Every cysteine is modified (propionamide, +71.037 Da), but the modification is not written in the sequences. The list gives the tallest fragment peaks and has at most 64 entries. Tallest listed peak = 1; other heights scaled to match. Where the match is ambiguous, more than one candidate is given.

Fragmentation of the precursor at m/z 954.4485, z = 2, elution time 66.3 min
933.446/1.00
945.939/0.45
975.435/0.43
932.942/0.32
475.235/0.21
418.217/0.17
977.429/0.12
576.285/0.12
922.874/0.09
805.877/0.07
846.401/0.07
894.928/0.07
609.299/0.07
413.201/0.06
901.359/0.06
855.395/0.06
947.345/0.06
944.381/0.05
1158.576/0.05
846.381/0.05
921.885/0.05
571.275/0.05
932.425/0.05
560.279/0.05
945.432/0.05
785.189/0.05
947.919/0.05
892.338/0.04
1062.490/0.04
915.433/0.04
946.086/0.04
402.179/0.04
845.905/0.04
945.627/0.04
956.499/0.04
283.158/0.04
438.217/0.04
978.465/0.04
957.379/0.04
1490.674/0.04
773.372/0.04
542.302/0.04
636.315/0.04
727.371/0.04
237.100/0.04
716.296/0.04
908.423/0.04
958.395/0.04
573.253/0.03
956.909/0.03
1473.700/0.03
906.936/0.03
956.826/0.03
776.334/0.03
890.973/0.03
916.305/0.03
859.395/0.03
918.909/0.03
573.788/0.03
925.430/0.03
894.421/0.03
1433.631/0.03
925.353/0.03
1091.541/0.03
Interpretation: NCLGTSEAQSNLSGGENR
Estimated probability: 40%
Measured neutral mass: 1906.882 Da
Identified fragments:
ion	m/z
y3	418.217
y4	475.235
y8	846.401
y9	933.446
b3	402.179
b7	776.334
b9	975.435
b14	1433.631
b15	1490.674
y9-H2O	915.433
b9-NH3	958.395
precursor-H2O++	945.432
precursor-NH3++	945.939

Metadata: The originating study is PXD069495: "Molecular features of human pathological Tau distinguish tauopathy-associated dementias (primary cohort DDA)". Biological source: Homo sapiens. Experimental condition: material: cerebral cortex; clinical group: Alzheimer disease; extract: sarkosyl-insoluble fraction. The enzyme used for digestion was trypsin. Instrument used: timsTOF Pro.